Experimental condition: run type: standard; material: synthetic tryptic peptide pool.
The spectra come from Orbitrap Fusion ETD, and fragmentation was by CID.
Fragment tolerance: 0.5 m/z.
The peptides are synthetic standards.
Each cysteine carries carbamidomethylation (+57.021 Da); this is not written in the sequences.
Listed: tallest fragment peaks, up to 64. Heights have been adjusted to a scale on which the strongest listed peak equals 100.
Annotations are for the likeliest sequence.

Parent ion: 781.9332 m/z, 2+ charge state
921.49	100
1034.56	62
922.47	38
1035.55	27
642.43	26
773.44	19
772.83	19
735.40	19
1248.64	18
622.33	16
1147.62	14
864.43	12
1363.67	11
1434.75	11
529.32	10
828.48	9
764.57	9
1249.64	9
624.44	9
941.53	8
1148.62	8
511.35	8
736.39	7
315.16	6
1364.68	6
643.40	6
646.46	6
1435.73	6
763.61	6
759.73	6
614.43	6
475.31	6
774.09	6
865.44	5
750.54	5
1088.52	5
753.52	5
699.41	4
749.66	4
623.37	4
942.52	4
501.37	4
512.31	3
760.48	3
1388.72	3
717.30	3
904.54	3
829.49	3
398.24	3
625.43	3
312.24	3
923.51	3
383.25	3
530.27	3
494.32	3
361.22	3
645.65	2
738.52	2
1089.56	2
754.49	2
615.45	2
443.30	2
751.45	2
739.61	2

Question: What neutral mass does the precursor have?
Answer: In daltons, 1561.852, from (m/z − 1.00728) × 2.

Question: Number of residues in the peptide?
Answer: 14 amino acid residues.

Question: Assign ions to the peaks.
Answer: 361.22: y3+ +SVR; 475.31: y4+ +N; 622.33: y5+ +F; 735.40: y6+ +I; 864.43: y7+ +E; 921.49: y8+ +G; 1034.56: y9+ +I; 1147.62: y10+ +L; 1248.64: y11+ +T; 1363.67: y12+ +D; 1434.75: y13+ +A; 315.16: b3+ +KAD; 529.32: b5+ +TL; 642.43: b6+ +I; 699.41: b7+ +G; 828.48: b8+ +E; 941.53: b9+ +I; 1088.52: b10+ +F; 1388.72: b13+ +NSV; 904.54: y8-NH3+; 398.24: b4-H2O+; 511.35: b5-H2O+; 624.44: b6-H2O+; 501.37: a5+; 614.43: a6+; 772.83: prec-H2O++; 530.27: b5+ 13C; 623.37: y5+ 13C; 643.40: b6+ 13C; 736.39: y6+ 13C; 829.49: b8+ 13C; 865.44: y7+ 13C; 922.47: y8+ 13C; 942.52: b9+ 13C; 1035.55: y9+ 13C; 1089.56: b10+ 13C; 1148.62: y10+ 13C; 1249.64: y11+ 13C; 1364.68: y12+ 13C; 1435.73: y13+ 13C

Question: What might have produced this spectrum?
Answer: KADTLIGEIFNSVR
ID confidence: high

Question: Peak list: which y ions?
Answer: y3, y4, y5, y6, y7, y8, y9, y10, y11, y12 and y13.